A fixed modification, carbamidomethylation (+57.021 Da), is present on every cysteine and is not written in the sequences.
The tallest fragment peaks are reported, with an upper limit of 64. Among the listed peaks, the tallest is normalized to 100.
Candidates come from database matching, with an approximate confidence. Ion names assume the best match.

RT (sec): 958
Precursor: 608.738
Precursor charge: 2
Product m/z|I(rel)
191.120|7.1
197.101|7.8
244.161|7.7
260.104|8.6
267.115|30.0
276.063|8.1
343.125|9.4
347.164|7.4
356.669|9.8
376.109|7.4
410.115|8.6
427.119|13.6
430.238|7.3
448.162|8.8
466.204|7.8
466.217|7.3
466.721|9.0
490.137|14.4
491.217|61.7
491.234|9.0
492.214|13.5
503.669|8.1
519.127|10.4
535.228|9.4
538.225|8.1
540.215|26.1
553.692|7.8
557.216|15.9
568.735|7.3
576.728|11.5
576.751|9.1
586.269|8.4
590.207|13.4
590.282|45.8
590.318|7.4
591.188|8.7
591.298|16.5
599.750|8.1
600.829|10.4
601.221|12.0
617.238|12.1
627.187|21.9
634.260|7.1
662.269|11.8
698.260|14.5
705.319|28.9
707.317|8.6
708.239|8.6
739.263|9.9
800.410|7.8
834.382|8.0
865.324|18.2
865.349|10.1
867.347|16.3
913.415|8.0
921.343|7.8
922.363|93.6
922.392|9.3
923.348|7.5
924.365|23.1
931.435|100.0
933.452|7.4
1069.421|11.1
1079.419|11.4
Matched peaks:
267.115,a2
347.164,y3
491.217,y5
590.282,y6
627.187,b5
705.319,y7
708.239,b6-H2O
865.349,y8
922.363,y9
Peptide: MYGCDVGSDGR (99%)
Formula: C47H73N15O19S2
Theoretical neutral mass: 1215.4649 Da
Share of listed intensity explained: 32%
Bond coverage: 6 of 10
Taxon: Homo sapiens
Cleavage: one end was not made by the enzyme

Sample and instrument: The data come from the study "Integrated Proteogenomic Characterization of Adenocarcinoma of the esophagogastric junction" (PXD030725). The specimen is from Homo sapiens. Sample details: material: esophagogastric junction tissue. The protease here was trypsin. The mass spectrometer was autoflex.